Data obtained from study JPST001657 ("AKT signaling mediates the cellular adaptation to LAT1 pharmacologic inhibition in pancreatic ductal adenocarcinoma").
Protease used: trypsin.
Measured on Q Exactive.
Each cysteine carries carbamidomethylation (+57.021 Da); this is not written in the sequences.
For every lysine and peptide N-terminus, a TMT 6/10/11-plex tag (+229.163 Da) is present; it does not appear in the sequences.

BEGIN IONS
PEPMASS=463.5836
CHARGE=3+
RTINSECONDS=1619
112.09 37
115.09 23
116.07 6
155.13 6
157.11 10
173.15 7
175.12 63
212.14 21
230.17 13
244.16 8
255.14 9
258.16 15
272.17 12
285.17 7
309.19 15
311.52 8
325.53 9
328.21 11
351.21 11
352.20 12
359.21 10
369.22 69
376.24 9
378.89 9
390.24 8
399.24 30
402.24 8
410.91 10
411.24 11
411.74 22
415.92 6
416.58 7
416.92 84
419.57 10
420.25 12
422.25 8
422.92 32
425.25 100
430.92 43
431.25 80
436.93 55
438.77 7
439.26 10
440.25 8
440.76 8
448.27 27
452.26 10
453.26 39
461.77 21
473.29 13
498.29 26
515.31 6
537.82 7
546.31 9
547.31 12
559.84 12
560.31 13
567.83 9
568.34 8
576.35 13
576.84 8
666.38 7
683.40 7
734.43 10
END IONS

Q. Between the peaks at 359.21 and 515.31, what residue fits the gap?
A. The two peaks differ by 156.10; this matches arginine (R), residue mass 156.10.

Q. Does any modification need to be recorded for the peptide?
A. Yes. Modification entry: phosphorylation on T6.

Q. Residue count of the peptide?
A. Peptide length = 9 residues.

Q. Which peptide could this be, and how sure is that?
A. {"ERPART(+79.97)PPR": "secure"}

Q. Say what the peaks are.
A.
* 112.09 = R-NH3 immonium
* 157.11 = y1-H2O+
* 175.12 = y1+
* 230.17 = whole tag
* 255.14 = y2-NH3+
* 258.16 = b2++
* 272.17 = y2+
* 351.21 = y3-H2O+
* 352.20 = y3-NH3+
* 359.21 = b1+
* 369.22 = y3+
* 411.74 = b5-NH3++
* 420.25 = b5++
* 430.92 = precursor-H3PO4+++
* 452.26 = y4-H3PO4+
* 461.77 = b6-H3PO4++
* 498.29 = b2-NH3+
* 515.31 = b2+
* 666.38 = b4-NH3+
* 683.40 = b4+

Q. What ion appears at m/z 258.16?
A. m/z 258.16, ion b2++, the first 2 residues (ER), charge 2+.

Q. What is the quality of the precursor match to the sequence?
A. Theoretical m/z 463.5836; mass error +0.1 ppm.

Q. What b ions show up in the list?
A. b1, b2, b4 and b5.